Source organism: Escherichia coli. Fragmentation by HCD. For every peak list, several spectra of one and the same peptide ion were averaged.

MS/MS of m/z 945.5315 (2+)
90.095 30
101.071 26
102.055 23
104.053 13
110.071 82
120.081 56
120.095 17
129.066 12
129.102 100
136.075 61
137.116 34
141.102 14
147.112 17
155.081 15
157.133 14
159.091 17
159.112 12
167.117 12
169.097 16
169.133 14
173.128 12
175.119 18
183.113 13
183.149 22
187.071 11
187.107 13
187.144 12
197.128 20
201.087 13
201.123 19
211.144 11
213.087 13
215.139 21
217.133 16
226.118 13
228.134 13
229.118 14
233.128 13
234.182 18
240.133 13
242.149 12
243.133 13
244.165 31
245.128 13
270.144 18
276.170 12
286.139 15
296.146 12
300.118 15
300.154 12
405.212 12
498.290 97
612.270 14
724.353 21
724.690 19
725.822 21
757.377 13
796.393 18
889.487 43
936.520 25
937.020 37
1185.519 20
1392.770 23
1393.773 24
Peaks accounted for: imm. E (102.06), y1-H2O (167.12), y4 (498.29), parent-H2O^2+ (936.52), parent-NH3^2+ (937.02), b14 (1392.77), b14 13C (1393.77)
Best match: R(+10)LGVALATAESVVDAIER(+10) - 60% / none of these - 40%